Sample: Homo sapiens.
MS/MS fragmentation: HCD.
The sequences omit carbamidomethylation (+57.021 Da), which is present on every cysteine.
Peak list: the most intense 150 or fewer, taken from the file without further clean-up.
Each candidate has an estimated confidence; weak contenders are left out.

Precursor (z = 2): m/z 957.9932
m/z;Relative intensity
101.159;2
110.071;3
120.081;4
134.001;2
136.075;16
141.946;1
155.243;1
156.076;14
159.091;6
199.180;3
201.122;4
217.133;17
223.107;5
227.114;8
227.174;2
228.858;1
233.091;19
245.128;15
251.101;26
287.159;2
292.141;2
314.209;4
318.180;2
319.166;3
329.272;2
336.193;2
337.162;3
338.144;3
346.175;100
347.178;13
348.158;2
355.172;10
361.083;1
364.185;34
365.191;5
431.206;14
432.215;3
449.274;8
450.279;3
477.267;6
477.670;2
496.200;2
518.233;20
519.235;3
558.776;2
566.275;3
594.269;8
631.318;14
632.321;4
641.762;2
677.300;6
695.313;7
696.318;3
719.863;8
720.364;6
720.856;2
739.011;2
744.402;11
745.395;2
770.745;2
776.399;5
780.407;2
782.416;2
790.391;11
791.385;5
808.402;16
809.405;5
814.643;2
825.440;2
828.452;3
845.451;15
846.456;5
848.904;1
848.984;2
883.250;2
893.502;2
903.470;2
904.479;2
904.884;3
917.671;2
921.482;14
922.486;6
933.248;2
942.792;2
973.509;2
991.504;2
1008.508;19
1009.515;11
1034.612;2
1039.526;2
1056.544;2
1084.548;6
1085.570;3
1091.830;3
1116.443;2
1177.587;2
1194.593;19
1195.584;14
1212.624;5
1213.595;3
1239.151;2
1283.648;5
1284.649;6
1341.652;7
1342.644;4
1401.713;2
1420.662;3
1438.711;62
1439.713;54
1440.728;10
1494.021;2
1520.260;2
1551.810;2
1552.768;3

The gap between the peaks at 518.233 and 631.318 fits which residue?
The interval measures 113.085 and matches leucine or isoleucine (L/I), residue mass 113.084.

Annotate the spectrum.
346.18	b3-H2O
1438.71	y11
1439.71	y11 isotope
364.19	b3
251.10	b2
518.23	y4
1194.59	y9
1008.51	y8
233.09	b2-H2O
217.13	internal PF-CO
136.08	Imm-Y
808.40	internal PFWYTL
845.45	y7
245.13	internal PF
156.08	y1
631.32	y5
431.21	internal PFW
347.18	b3-H2O isotope
744.40	y6
1009.52	y8 isotope
1440.73	y11 2nd isotope
355.17	y3
449.27	a4
719.86	y11^2+
594.27	internal PFWY
227.11	y2
695.31	internal PFWYT
1341.65	y10
159.09	Imm-W
1284.65	b10
720.36	y11^2+ isotope
477.27	b4
809.41	internal PFWYTL isotope
223.11	a2
365.19	b3 isotope
776.40	y12^2+
846.46	y7 isotope
201.12	internal SL
314.21	internal SLL
120.08	Imm-F
632.32	y5 isotope
1342.64	y10 isotope
338.14	y3-NH3
696.32	internal PFWYT isotope
199.18	internal LL-CO
110.07	Imm-H
519.24	y4 isotope
337.16	y3-H2O
450.28	a4 isotope
336.19	a3
227.17	internal LL
1551.81	y12

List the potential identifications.
* YSLLPFWYTLLYQAH - confident, 99%